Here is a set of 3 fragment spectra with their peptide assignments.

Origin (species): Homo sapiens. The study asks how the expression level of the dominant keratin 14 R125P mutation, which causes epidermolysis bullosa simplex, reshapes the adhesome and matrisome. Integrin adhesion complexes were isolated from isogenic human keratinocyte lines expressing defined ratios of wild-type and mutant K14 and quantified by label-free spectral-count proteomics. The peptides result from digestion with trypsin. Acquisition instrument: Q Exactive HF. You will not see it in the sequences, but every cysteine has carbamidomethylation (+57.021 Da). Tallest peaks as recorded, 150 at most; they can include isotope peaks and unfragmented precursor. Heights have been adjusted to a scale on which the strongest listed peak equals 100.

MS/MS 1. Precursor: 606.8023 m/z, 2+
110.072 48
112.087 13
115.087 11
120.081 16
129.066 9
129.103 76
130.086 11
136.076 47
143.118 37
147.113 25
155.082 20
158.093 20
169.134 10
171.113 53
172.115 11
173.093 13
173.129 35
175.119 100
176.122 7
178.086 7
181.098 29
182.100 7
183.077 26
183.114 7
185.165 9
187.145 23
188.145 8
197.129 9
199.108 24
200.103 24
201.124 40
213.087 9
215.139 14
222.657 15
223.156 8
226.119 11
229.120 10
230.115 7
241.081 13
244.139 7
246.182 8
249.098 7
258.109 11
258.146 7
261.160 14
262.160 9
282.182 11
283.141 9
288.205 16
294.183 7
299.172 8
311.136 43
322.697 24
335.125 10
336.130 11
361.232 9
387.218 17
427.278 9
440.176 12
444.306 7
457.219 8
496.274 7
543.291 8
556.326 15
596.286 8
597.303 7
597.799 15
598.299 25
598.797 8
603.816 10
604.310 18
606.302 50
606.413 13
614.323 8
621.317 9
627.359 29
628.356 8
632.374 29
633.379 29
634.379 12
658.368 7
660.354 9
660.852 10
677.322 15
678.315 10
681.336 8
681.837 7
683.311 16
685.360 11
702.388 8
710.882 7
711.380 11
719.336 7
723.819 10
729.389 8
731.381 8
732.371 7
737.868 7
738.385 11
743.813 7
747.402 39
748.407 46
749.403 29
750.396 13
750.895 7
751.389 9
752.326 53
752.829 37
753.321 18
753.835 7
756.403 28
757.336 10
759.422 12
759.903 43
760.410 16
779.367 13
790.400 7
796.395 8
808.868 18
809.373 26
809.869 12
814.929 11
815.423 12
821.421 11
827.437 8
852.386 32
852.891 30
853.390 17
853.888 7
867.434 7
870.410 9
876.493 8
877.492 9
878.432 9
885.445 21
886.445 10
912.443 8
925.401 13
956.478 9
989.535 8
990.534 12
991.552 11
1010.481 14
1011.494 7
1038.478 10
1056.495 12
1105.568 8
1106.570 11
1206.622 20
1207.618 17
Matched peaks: 175.119 = y1 +R; 288.205 = y2 +L; 444.306 = y3 +R; 322.697 = y5++ +AE; 387.218 = y6++ +E; 183.077 = b2 +(pyro)-QA; 311.136 = b3 +Q; 440.176 = b4 +E; 925.401 = b8; 158.093 = y1-NH3; 427.278 = y3-NH3; 556.326 = y4-NH3; 627.359 = y5-NH3; 756.403 = y6-NH3; 885.445 = y7-NH3; 155.082 = a2; 283.141 = a3; 597.799 = p-H2O++; 112.087 = imm R-NH3; 176.122 = y1 isotope; 628.356 = y5-NH3 isotope; 886.445 = y7-NH3 isotope
Top candidate: (pyro)-QAQEEAERLR
Probability: 99%

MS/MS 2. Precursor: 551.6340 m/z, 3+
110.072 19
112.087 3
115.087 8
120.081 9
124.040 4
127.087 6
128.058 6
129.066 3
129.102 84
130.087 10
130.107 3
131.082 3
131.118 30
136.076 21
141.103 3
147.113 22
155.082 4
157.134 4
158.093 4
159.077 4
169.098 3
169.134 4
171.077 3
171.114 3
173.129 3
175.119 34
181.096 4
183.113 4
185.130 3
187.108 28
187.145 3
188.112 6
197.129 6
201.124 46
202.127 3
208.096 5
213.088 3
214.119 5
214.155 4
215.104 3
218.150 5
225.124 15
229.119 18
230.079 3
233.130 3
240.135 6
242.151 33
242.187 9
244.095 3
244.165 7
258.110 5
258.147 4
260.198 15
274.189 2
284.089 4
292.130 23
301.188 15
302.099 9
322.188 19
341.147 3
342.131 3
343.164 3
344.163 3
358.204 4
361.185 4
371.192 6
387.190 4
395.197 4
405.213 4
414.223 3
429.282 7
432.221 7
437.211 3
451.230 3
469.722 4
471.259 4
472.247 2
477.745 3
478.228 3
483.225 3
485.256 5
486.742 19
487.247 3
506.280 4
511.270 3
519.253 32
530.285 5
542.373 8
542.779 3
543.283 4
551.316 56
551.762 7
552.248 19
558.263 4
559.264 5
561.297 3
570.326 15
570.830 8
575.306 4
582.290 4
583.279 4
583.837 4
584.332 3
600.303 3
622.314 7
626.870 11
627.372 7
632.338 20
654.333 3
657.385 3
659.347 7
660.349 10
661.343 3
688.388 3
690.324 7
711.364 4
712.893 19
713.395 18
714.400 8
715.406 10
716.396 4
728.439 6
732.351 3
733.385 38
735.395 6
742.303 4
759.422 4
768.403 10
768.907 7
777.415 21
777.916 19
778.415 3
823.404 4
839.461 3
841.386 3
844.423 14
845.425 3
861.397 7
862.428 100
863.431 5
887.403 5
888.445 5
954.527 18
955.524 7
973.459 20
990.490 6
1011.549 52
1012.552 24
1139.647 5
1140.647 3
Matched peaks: 147.113 = y1 +K; 244.165 = y2 +P; 301.188 = y3 +G; 429.282 = y4 +K; 542.373 = y5 +I; 728.439 = y7 +AD; 954.527 = y9 +PE; 1011.549 = y10 +G; 506.280 = y10++; 1139.647 = y11 +K; 570.326 = y11++; 626.870 = y12++ +L; 712.893 = y14++ +GD; 777.415 = y15++ +E; 229.119 = b2 +VE; 129.102 = y1-H2O; 130.087 = y1-NH3; 839.461 = y8-H2O; 768.403 = y15-H2O++; 201.124 = a2; 258.147 = a3; 284.089 = internal EGD-H2O; 302.099 = internal EGD; 130.107 = y1-H2O isotope; 202.127 = a2 isotope; 570.830 = y11++ isotope; 627.372 = y12++ isotope; 713.395 = y14++ isotope; 768.907 = y15-H2O++ isotope; 777.916 = y15++ isotope; 778.415 = y15++ 2nd isotope; 955.524 = y9 isotope; 1012.552 = y10 isotope; 1140.647 = y11 isotope
Top candidate: VEGDLKGPEADIKGPK
Probability: 99%

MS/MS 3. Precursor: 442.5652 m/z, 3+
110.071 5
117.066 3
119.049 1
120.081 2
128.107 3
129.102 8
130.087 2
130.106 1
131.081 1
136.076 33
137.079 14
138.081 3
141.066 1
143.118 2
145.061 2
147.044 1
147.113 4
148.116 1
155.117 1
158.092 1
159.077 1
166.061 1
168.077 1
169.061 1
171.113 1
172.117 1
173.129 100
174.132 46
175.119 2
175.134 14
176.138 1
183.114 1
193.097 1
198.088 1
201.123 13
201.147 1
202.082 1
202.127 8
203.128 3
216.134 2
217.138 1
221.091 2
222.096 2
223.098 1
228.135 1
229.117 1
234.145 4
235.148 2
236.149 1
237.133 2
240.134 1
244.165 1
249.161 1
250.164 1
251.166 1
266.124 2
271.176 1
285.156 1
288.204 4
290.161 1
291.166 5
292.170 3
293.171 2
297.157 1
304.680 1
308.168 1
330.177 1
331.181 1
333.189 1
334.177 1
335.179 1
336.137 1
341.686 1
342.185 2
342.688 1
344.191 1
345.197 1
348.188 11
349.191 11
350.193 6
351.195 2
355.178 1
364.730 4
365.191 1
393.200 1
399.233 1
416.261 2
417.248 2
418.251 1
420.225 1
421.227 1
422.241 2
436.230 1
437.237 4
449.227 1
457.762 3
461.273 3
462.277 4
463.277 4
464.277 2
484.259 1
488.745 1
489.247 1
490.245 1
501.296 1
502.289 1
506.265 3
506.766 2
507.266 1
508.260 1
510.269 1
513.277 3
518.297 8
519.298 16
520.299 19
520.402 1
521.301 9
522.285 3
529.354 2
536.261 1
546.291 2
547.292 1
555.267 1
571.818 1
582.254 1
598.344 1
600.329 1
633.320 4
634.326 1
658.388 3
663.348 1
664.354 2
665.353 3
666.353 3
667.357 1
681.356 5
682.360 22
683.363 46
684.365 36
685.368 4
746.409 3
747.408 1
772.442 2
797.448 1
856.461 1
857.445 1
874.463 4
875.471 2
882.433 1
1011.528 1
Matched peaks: 175.119 = y1 +R; 288.204 = y2 +L; 417.248 = y3 +E; 546.291 = y4 +E; 633.320 = y5 +S; 746.409 = y6 +L; 874.463 = y7 +Q; 1011.528 = y8 +H; 506.265 = y8++; 145.061 = b2 +GS; 158.092 = y1-NH3; 271.176 = y2-NH3; 399.233 = y3-H2O; 365.191 = y6-NH3++; 856.461 = y7-H2O; 857.445 = y7-NH3; 198.088 = b3-H2O; 297.157 = b4-H2O; 117.066 = a2; 663.348 = p++; 110.071 = imm H; 418.251 = y3 isotope; 506.766 = y8++ isotope; 507.266 = y8++ 2nd isotope; 547.292 = y4 isotope; 634.326 = y5 isotope; 747.408 = y6 isotope; 875.471 = y7 isotope
Top candidate: GSAVHQLSEELR
Probability: 90%